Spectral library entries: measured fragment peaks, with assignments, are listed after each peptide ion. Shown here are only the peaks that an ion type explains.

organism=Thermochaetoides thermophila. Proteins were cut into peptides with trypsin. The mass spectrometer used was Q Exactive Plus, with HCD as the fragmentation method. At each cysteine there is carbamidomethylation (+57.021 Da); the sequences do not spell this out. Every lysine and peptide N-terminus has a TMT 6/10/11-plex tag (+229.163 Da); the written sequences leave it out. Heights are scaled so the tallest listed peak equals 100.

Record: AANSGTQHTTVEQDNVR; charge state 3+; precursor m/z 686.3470
101.071 (13) Imm-Q
110.071 (83) Imm-H
175.119 (28) y1
221.103 (6) internal HT-H2O
230.170 (16) intact tag
239.114 (10) internal HT
301.208 (8) b1
372.244 (8) b2
388.230 (29) y3
486.287 (14) b3
498.758 (14) b8++
503.255 (6) y4
540.277 (12) b9-H2O++
549.281 (11) b9++
573.321 (11) b4
590.795 (23) b10-H2O++
599.804 (8) b10++
630.341 (23) b5
631.309 (15) y5
680.344 (16) p-H2O+++
703.391 (13) a6
713.376 (9) b6-H2O
731.389 (34) b6
760.358 (32) y6
831.455 (18) a7
841.439 (15) b7-H2O
859.444 (100) b7
942.466 (6) y8-H2O
943.449 (7) y8-NH3
960.475 (64) y8
1043.510 (7) y9-H2O
1061.522 (69) y9
Match confidence: 99%

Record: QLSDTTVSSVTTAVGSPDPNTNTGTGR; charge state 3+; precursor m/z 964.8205
169.097 (7) internal VS-H2O
175.119 (6) y1
185.092 (10) internal SP
187.108 (4) internal VS
212.103 (3) internal PN
213.087 (5) internal PD
230.170 (23) intact tag
358.229 (4) b1
390.210 (4) y4
459.226 (6) y9++
471.313 (6) b2
491.258 (4) y5
605.300 (5) y6
673.371 (9) b4
706.349 (3) y7
774.420 (10) b5
857.460 (17) b6-H2O
875.470 (32) b6
900.423 (8) y9-NH3
917.445 (100) y9
956.526 (5) b7-H2O
974.538 (22) b7
1043.566 (5) b8-H2O
1061.571 (10) b8
1129.522 (25) y11
1130.586 (18) b9-H2O
1148.600 (9) b9
1216.557 (9) y12
1229.662 (6) b10-H2O
1247.670 (4) b10
1273.578 (27) y13
1372.645 (9) y14
Match confidence: 99%

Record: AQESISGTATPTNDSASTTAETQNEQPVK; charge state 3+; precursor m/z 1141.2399
101.071 (3) Imm-Q
199.108 (3) internal TP
230.113 (5) internal TQ
230.170 (14) intact tag
295.140 (3) internal PTN-H2O
301.207 (3) b1
313.150 (3) internal PTN
372.151 (3) internal QNE
376.275 (40) y1
428.178 (16) internal PTND
429.265 (4) b2
475.344 (6) y2
515.210 (5) internal PTNDS
558.309 (6) b3
572.397 (100) y3
586.247 (4) internal PTNDSA
617.343 (3) a4
645.341 (12) b4
682.444 (5) y4-H2O
683.429 (10) y4-NH3
700.455 (14) y4
730.427 (4) a5
740.412 (3) b5-H2O
758.424 (23) b5
811.488 (3) y5-H2O
829.499 (13) y5
845.458 (15) b6
902.474 (10) b7
943.539 (15) y6
975.534 (4) a8
985.513 (6) b8-H2O
1003.530 (19) b8
1054.580 (5) y7-NH3
1056.552 (11) b9-H2O
1071.598 (7) y7
1074.565 (34) b9
1147.613 (8) a10
1157.602 (10) b10-H2O
1172.650 (13) y8
1175.612 (61) b10
1301.691 (5) y9
1372.727 (6) y10
1373.723 (8) b12
1473.783 (4) y11
Match confidence: 99%

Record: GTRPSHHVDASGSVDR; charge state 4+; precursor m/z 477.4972
110.071 (88) Imm-H
112.087 (2) Imm-R-NH3
158.092 (5) y1-NH3
159.076 (3) internal AS
159.113 (3) internal SV-CO
175.119 (34) y1
187.108 (3) internal SV
215.102 (5) internal VD
232.093 (3) internal SGS
272.674 (5) b3++
273.119 (9) y2-NH3
290.146 (9) y2
334.853 (11) b7+++
352.161 (4) internal HVD
364.716 (4) b5++
372.188 (3) y3-NH3
389.214 (8) y3
406.218 (46) b9+++
424.241 (6) b6-H2O++
429.897 (2) b10+++
433.246 (100) b6++
493.263 (3) b7-NH3++
501.775 (78) b7++
527.314 (2) b3-NH3
533.268 (34) y5
551.310 (6) b8++
600.309 (4) b9-NH3++
602.290 (3) y6-H2O
608.824 (19) b9++
620.300 (34) y6
644.343 (4) b10++
673.321 (3) y7-H2O
691.338 (35) y7
728.427 (5) b5
788.354 (5) y8-H2O
806.365 (50) y8
837.490 (4) a6
848.458 (5) b6-NH3
865.484 (11) b6
905.432 (6) y9
Match confidence: 99%